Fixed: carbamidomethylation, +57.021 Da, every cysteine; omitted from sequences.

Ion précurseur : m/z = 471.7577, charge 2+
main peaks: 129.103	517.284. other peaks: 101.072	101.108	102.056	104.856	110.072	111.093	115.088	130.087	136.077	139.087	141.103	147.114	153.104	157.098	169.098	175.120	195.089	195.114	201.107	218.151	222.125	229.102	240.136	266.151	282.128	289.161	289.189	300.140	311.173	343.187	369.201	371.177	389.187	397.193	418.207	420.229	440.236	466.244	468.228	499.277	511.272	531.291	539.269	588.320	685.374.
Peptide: EKPAPMAAK
Conf.: 0.99
Modified residues: none
Calculated monoisotopic mass: 941.5004 Da
Explained intensity: 76%
Backbone bonds with an ion: 7 of 8
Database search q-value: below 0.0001
From protein: Outer membrane protein A (ompA, A0ABR4RD08)
Protein positions: 44-52
Organism: Bordetella bronchiseptica
Measured neutral mass: 941.501 Da
Residues the ladder does not order: E1-K2
Peak annotations: 101.11 -> imm(K), 102.06 -> a1, 129.10 -> y1-H2O, 130.09 -> y1-NH3, 147.11 -> y1, 218.15 -> y2, 240.14 -> b2-H2O, 266.15 -> internal PAP, 289.19 -> y3, 300.14 -> internal APM, 343.19 -> y7^2, 371.18 -> internal APMA, 397.19 -> internal PAPM, 420.23 -> y4, 468.23 -> internal PAPMA, 517.28 -> y5, 539.27 -> internal PAPMAA, 588.32 -> y6, 685.37 -> y7

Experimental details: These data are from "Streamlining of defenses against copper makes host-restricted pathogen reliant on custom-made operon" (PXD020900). Species sampled: Bordetella bronchiseptica. The sample: material: cells; medium: Stainer-Scholte medium. Protease for the digest: trypsin. Data acquired on Q Exactive.